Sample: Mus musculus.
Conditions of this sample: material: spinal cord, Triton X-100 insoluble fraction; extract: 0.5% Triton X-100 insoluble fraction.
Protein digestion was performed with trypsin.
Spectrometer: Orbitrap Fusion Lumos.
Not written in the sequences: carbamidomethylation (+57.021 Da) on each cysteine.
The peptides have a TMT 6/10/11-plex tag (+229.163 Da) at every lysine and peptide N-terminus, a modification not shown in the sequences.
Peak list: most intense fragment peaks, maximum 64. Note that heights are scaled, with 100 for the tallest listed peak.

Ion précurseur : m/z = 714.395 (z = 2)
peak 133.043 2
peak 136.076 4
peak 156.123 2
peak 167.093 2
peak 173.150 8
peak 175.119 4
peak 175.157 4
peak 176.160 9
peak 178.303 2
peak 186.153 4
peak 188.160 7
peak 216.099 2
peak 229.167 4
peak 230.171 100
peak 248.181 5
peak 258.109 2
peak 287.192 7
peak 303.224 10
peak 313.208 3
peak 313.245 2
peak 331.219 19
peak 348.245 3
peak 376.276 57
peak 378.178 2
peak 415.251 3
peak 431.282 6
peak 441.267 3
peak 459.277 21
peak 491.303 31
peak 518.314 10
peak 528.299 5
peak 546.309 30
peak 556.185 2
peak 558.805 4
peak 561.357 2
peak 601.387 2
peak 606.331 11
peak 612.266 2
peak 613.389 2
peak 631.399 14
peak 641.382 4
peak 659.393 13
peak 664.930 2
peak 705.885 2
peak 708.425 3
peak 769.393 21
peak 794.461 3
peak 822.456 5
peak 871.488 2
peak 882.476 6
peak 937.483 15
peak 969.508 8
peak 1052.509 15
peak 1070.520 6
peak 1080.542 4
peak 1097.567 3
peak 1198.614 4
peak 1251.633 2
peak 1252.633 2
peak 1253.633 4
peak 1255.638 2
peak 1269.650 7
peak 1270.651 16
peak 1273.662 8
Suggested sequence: TQSIYDDK
Chance of being right: 0.99
PTMs: only the fixed ones | Molecular formula: C57[13C]8H104N12[15N]2O21 | Theoretical neutral mass: 1426.7710 Da | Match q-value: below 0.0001 | Order not shown by the fragments: none
Interpreted peaks: 376.276 = y1, 491.303 = y2, 606.331 = y3, 769.393 = y4, 882.476 = y5, 969.508 = y6, 1097.567 = y7, 331.219 = b1, 459.277 = b2, 546.309 = b3, 659.393 = b4, 822.456 = b5, 937.483 = b6, 1052.509 = b7, 1080.542 = y7-NH3, 441.267 = b2-H2O, 528.299 = b3-H2O, 641.382 = b4-H2O, 303.224 = a1, 431.282 = a2, 518.314 = a3, 631.399 = a4, 794.461 = a5, 705.885 = precursor-NH3(2+), 216.099 = internal-QS, 136.076 = imm. Y, 230.171 = whole tag